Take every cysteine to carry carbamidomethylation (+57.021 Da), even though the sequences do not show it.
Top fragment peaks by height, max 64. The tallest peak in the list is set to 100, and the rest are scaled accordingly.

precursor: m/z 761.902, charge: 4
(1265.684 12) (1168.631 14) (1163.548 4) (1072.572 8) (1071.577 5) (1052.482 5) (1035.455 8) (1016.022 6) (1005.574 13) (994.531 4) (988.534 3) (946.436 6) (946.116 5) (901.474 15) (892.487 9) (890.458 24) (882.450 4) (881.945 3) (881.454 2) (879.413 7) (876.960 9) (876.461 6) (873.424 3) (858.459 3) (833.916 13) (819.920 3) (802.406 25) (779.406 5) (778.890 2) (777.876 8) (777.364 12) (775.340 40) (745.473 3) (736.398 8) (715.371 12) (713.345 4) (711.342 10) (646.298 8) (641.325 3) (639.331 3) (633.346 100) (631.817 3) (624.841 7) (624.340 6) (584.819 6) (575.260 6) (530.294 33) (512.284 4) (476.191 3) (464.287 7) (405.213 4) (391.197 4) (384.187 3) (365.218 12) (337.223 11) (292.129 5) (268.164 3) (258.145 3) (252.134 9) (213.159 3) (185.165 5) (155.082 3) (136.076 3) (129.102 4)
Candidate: GRM[Oxidation]DVAEPYKVYQLLPPGIVSGQPGTQK [99%]
Elemental formula: C136H218N36O41S | Explained intensity: 81% | Source protein: Interferon regulatory factor 9 (IRF9, Q00978) | Organism: Homo sapiens | Observed mass: 3043.579 Da
Peak labels: y1-H2O at 129.102, Y immonium at 136.076, internal-PG at 155.082, internal-IV-CO at 185.165, internal-IV at 213.159, internal-PPG at 252.134, y2-NH3 at 258.145, internal-PGI at 268.164, internal-YQ at 292.129, internal-LPPG at 365.218, internal-QPGT at 384.187, internal-VYQ at 391.197, internal-YQL at 405.213, internal-PPGIV at 464.287, b4 at 476.191, y5-H2O at 512.284, y5 at 530.294, b5 at 575.260, y12(2+) at 584.819, y13-H2O(2+) at 624.340, y13-H2O(2+) M+1 at 624.841, b11(2+) at 631.817, y13(2+) at 633.346, y6-NH3 at 641.325, b6 at 646.298, b7-CH4SO at 711.342, b12(2+) at 713.345, y7 at 715.371, b7 at 775.340, internal-PYKVYQ at 779.406, y8 at 802.406, b14(2+) at 833.916, b15-H2O(2+) at 881.454, b15-NH3(2+) at 881.945, b15-NH3(2+) M+1 at 882.450, b15(2+) at 890.458, y9 at 901.474, y19(2+) at 1005.574, b18(2+) at 1016.022, b9 at 1035.455, y11 at 1071.577, b19(2+) at 1072.572, b10 at 1163.548, y12 at 1168.631, y13 at 1265.684

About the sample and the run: The sample was obtained from Homo sapiens. Digested with trypsin. Tandem mass spectra were obtained by HCD.